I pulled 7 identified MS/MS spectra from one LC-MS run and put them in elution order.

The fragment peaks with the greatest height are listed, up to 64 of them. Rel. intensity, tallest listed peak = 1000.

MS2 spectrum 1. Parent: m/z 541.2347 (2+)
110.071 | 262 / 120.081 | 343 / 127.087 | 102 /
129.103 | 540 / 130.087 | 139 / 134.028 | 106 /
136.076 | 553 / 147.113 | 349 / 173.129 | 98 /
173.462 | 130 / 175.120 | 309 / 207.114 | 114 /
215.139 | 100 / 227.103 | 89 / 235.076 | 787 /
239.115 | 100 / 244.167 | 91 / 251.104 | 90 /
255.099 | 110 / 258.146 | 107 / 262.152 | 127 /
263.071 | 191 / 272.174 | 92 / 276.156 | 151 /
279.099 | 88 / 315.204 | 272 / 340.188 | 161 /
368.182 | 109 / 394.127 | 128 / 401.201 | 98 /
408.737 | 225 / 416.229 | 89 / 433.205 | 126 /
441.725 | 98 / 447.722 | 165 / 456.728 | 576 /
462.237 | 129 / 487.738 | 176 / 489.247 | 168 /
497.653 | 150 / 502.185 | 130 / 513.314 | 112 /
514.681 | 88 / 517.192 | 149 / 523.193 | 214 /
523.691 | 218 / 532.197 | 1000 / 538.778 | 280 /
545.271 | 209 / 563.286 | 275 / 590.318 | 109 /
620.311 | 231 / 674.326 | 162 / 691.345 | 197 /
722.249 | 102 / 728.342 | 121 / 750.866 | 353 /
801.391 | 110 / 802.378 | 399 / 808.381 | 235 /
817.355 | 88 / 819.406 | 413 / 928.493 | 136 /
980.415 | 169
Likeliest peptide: TC[+58.0055]QQTWEK (confidence 0.90)
Source protein: V-type proton ATPase subunit C 1 (Atp6v1c1, Q9Z1G3)
What each peak is:
m/z 129.103: y1-18
m/z 130.087: y1-17
m/z 147.113: y1
m/z 235.076: a2
m/z 258.146: y2-18
m/z 263.071: b2
m/z 276.156: y2
m/z 401.201: y6-18^2
m/z 462.237: y3
m/z 545.271: y4-18
m/z 563.286: y4
m/z 674.326: y5-17
m/z 691.345: y5
m/z 801.391: y6-18
m/z 802.378: y6-17
m/z 819.406: y6
m/z 980.415: y7

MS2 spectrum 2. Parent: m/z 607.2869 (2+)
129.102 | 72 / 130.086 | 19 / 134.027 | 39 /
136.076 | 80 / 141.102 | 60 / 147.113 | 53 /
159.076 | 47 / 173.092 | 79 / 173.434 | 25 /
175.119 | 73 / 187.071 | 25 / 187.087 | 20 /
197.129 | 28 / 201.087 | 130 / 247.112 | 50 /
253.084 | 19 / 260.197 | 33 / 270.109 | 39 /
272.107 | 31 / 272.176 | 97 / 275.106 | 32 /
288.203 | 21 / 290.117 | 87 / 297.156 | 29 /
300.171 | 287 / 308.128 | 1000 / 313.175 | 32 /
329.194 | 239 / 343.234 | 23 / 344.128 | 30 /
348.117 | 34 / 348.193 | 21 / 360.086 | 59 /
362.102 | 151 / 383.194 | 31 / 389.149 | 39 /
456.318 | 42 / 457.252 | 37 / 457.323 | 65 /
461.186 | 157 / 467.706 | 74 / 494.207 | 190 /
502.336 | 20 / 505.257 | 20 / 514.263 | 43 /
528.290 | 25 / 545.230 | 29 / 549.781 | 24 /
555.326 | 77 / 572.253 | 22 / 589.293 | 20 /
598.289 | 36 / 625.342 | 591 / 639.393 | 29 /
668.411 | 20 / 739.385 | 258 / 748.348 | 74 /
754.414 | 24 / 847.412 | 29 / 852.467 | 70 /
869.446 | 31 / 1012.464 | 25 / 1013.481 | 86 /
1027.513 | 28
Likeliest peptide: AEC[+58.0055]LNPAQPGR (confidence 0.90)
Source protein: Nidogen-1 (Nid1, P10493)
What each peak is:
m/z 173.092: a2
m/z 175.119: y1
m/z 201.087: b2
m/z 297.156: internal PAQ
m/z 313.175: y6^2
m/z 329.194: y3
m/z 362.102: b3
m/z 389.149: internal C[+58.0055]LN
m/z 457.252: y4
m/z 528.290: y5
m/z 625.342: y6
m/z 739.385: y7
m/z 852.467: y8
m/z 1013.481: y9

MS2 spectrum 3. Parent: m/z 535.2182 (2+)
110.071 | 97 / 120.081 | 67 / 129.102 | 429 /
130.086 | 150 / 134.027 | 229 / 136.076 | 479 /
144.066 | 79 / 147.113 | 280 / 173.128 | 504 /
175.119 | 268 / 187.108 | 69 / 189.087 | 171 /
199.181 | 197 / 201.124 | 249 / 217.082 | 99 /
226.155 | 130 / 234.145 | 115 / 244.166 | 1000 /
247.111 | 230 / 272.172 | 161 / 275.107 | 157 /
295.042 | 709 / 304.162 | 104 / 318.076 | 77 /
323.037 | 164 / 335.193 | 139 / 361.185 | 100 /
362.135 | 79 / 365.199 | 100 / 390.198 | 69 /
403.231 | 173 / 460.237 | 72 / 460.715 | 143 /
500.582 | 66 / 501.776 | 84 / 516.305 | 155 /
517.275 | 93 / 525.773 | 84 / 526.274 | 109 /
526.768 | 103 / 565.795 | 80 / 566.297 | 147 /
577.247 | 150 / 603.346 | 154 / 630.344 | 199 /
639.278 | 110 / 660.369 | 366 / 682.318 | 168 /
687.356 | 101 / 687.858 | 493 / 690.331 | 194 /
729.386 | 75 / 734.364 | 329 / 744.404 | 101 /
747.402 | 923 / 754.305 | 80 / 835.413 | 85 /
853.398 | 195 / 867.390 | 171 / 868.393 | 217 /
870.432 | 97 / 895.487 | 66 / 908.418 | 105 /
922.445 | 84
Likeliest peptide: C[+58.0055]C[+58.0055]SGSLVER (confidence 0.90)
Source protein: Albumin (Alb, P07724)
What each peak is:
m/z 134.027: a1
m/z 175.119: y1
m/z 295.042: a2
m/z 304.162: y2
m/z 323.037: b2
m/z 365.199: y7-18^2
m/z 403.231: y3
m/z 603.346: y5
m/z 660.369: y6
m/z 729.386: y7-18
m/z 747.402: y7
m/z 908.418: y8

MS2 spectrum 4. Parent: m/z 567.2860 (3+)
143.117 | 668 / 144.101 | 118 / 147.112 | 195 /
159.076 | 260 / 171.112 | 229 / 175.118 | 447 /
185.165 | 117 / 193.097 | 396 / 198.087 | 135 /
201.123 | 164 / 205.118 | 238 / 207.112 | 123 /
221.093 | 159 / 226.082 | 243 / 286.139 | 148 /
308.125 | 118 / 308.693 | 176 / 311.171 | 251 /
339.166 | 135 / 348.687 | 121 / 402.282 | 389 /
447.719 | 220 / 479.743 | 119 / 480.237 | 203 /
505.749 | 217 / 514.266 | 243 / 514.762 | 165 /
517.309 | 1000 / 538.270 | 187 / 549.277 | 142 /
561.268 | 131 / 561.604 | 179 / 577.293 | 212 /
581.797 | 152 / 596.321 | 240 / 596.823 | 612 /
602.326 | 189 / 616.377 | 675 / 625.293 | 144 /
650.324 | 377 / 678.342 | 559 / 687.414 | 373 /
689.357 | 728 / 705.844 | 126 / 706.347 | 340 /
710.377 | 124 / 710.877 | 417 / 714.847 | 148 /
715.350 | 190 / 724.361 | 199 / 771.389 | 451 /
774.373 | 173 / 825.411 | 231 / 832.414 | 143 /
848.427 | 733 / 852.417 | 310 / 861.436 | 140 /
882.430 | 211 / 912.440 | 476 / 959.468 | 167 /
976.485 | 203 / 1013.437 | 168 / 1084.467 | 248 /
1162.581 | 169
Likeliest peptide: SALEHSVQC[+58.0055]AVDVKR (confidence 0.90)
Source protein: Catalase (Cat, P24270)
What each peak is:
m/z 143.117: internal AV-28
m/z 159.076: b2
m/z 171.112: internal AV
m/z 175.118: y1
m/z 286.139: internal AVD
m/z 308.693: y5^2
m/z 402.282: y3
m/z 479.743: y8-18^2
m/z 480.237: y8-17^2
m/z 517.309: y4
m/z 538.270: y14^3
m/z 561.604: prec-17^3
m/z 581.797: y10^2
m/z 616.377: y5
m/z 625.293: b6
m/z 650.324: y11^2
m/z 687.414: y6
m/z 705.844: y12-18^2
m/z 706.347: b7-18
m/z 714.847: y12^2
m/z 715.350: y12^2 isotope
m/z 724.361: b7
m/z 771.389: y13^2
m/z 848.427: y7
m/z 852.417: b8
m/z 959.468: y8-17
m/z 976.485: y8
m/z 1013.437: b9
m/z 1084.467: b10
m/z 1162.581: y10

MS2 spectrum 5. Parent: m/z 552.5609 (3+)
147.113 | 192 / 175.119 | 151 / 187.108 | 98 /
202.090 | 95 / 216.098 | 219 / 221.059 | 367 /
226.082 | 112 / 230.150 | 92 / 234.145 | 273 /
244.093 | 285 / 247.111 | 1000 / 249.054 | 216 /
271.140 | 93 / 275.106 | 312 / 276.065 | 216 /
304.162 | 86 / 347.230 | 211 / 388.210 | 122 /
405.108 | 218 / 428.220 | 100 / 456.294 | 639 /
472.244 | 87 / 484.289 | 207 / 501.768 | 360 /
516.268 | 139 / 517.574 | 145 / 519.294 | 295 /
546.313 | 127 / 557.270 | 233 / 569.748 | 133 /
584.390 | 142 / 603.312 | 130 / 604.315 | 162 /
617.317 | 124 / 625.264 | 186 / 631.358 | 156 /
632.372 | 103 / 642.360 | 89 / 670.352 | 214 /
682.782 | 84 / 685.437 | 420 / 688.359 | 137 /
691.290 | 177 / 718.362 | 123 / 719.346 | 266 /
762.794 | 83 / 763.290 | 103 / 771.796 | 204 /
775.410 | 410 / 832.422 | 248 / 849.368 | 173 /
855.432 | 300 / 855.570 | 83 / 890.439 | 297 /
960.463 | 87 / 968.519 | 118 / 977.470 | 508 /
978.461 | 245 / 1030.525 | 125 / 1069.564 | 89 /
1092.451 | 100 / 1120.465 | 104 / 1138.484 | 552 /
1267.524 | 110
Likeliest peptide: LC[+58.0055]NEC[+58.0055]SDGSFHLSK (confidence 0.90)
Source protein: Basement membrane-specific heparan sulfate proteoglycan core protein (Hspg2, Q05793)
What each peak is:
m/z 147.113: y1
m/z 216.098: internal NE-28
m/z 221.059: internal C[+58.0055]S-28
m/z 226.082: internal NE-18
m/z 234.145: y2
m/z 244.093: internal NE
m/z 247.111: a2
m/z 249.054: internal C[+58.0055]S
m/z 275.106: b2
m/z 276.065: internal C[+58.0055]N
m/z 347.230: y3
m/z 388.210: y7^2
m/z 405.108: internal C[+58.0055]NE
m/z 484.289: y4
m/z 569.748: y10^2
m/z 625.264: y11-18^2
m/z 631.358: y5
m/z 682.782: y12-17^2
m/z 691.290: y12^2
m/z 762.794: y13-18^2
m/z 763.290: y13-17^2
m/z 771.796: y13^2
m/z 775.410: y7
m/z 890.439: y8
m/z 977.470: y9
m/z 978.461: y9 isotope
m/z 1120.465: y10-18
m/z 1138.484: y10
m/z 1267.524: y11

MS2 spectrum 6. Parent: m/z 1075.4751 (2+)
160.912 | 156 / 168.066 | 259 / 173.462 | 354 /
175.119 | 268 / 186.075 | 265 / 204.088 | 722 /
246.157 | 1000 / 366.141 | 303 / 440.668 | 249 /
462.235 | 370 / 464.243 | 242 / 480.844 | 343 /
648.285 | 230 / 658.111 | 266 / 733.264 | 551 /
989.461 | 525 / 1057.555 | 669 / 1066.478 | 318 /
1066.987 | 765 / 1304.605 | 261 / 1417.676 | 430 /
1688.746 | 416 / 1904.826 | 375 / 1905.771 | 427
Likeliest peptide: GDRC[+58.0055]QDLSVNQDLADTDAR (confidence 0.90)
Source protein: Annexin A1 (Anxa1, P10107)
What each peak is:
m/z 175.119: y1
m/z 246.157: y2
m/z 462.235: y4
m/z 648.285: y6
m/z 733.264: b6
m/z 989.461: y17^2
m/z 1066.478: prec-18^2
m/z 1066.987: prec-17^2
m/z 1304.605: y12
m/z 1417.676: y13
m/z 1688.746: b15
m/z 1904.826: b17

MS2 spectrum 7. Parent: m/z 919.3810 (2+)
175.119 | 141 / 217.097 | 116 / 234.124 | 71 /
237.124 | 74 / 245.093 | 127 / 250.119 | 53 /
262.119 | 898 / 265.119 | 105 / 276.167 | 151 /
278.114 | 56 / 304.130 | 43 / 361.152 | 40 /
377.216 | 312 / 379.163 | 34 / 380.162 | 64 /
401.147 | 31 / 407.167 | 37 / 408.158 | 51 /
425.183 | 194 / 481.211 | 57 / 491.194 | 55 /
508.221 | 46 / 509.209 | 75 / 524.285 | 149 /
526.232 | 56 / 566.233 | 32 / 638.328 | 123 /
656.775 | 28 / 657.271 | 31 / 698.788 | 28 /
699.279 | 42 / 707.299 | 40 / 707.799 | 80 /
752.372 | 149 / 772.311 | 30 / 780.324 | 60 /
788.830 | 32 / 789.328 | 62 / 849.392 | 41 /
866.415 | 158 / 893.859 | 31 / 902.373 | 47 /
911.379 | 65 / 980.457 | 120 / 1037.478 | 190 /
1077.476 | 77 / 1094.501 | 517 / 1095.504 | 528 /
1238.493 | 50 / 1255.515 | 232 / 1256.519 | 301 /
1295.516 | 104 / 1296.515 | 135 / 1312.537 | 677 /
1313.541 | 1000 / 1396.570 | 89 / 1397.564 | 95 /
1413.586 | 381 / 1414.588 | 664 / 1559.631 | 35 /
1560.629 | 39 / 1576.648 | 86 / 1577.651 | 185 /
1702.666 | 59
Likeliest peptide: FNYTGC[+58.0055]GGNNNNFTTR (confidence 0.90)
Source protein: Tissue factor pathway inhibitor (Tfpi, O54819)
What each peak is:
m/z 175.119: y1
m/z 234.124: a2
m/z 237.124: internal YT-28
m/z 245.093: b2-17
m/z 250.119: internal NY-28
m/z 262.119: b2
m/z 265.119: internal YT
m/z 276.167: y2
m/z 278.114: internal NY
m/z 361.152: internal NYT-18
m/z 377.216: y3
m/z 379.163: internal NYT
m/z 408.158: b3-17
m/z 425.183: b3
m/z 508.221: b4-18
m/z 509.209: b4-17
m/z 524.285: y4
m/z 526.232: b4
m/z 638.328: y5
m/z 656.775: y12^2
m/z 657.271: y12^2 isotope
m/z 698.788: y13-17^2
m/z 699.279: y13-17^2 isotope
m/z 707.299: y13^2
m/z 752.372: y6
m/z 788.830: y14^2
m/z 849.392: y7-17
m/z 866.415: y7
m/z 980.457: y8
m/z 1037.478: y9
m/z 1077.476: y10-17
m/z 1094.501: y10
m/z 1095.504: y10 isotope
m/z 1238.493: y11-17
m/z 1255.515: y11
m/z 1256.519: y11 isotope
m/z 1295.516: y12-17
m/z 1296.515: y12-17 isotope
m/z 1312.537: y12
m/z 1313.541: y12 isotope
m/z 1396.570: y13-17
m/z 1397.564: y13-17 isotope
m/z 1413.586: y13
m/z 1559.631: y14-17
m/z 1560.629: y14-17 isotope
m/z 1576.648: y14

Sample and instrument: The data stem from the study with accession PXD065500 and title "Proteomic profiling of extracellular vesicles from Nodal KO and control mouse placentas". organism=Mus musculus. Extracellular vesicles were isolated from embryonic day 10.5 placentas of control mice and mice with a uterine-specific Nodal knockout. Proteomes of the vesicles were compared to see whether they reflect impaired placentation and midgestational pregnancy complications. The sample: material: placental extracellular vesicles; time: embryonic day 10.5; extract: size exclusion chromatography EVs, gel band. Digestion was done with trypsin. Instrument | Orbitrap Fusion.